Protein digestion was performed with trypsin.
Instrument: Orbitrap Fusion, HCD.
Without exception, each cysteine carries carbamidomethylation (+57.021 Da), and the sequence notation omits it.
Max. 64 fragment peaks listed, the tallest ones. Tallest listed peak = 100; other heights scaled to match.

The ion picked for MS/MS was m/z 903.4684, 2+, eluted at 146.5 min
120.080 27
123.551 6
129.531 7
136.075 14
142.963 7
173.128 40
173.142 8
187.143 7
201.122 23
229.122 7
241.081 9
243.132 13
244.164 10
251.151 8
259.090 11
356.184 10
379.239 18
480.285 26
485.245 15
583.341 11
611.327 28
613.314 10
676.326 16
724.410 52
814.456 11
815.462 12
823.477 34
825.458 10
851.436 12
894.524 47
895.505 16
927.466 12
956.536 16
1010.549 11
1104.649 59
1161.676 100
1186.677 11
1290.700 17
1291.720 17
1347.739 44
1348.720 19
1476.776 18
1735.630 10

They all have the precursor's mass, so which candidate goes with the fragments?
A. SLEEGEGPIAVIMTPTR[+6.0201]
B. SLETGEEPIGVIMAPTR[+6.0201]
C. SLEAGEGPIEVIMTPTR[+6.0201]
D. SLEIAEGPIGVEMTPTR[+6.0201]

Answer: A

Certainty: very high
Annotation: 379.239 [y3 +PTR[+6.0201]]; 480.285 [y4 +T]; 611.327 [y5 +M]; 724.410 [y6 +I]; 823.477 [y7 +V]; 894.524 [y8 +A]; 1104.649 [y10 +PI]; 1161.676 [y11 +G]; 1290.700 [y12 +E]; 1347.739 [y13 +G]; 1476.776 [y14 +E]; 201.122 [b2 +SL]; 851.436 [y16-NH3^2]; 173.128 [a2]; 241.081 [internal-EE-H2O]; 243.132 [internal-LE]; 259.090 [internal-EE]